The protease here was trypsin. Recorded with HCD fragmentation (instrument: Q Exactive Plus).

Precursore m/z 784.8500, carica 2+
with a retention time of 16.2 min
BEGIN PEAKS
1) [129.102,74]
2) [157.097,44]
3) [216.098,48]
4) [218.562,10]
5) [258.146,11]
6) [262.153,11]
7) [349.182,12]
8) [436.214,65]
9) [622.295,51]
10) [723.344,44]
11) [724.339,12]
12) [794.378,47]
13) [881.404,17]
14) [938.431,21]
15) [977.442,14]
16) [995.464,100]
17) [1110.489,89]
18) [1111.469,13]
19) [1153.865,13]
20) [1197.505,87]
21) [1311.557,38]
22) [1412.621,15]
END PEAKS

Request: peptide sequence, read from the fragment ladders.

From precursor m/z 784.8500 and charge 2+, the neutral mass comes to 1567.685 Da.

y series (read from the C-terminus; start 19.018, water plus a proton):
y2 262.153: +243.135 = a gap (could be D + K, or R + S, in either order)
y3 349.182: +87.029 = S
y4 436.214: +87.032 = S
y5 622.295: +186.081 = W
y6 723.344: +101.049 = T
y7 794.378: +71.034 = A
y8 881.404: +87.026 = S
y9 938.431: +57.027 = G
y10 995.464: +57.033 = G
y11 1110.489: +115.025 = D
y12 1197.505: +87.016 = S
y13 1311.557: +114.052 = N
y14 1412.621: +101.064 = T
Gap between the last y ion and the whole peptide (MH+): 156.07 = a gap (could be G + V, in either order)

b series, read from the N-terminus, beginning at a proton (1.007):
b ion 157.097: +156.090 = a gap (could be R, or G + V, in either order)
b ion 258.146: +101.049 = T

Reading, N- to C-terminus: <156.090>TNSDGGSATWSS<243.135> (unresolved stretches are given as masses).

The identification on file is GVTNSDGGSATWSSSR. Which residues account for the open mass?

156.090 = GV (calculated 156.090)
243.135 = SR (calculated 243.133)
Peptide mass: 1567.686 Da (calculated).

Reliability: 99%
Peaks accounted for:
129.102,a2
157.097,b2
216.098,int(TN)
258.146,b3
262.153,y2
349.182,y3
436.214,y4
622.295,y5
723.344,y6
794.378,y7
881.404,y8
938.431,y9
977.442,y10-H2O
995.464,y10
1110.489,y11
1197.505,y12
1311.557,y13
1412.621,y14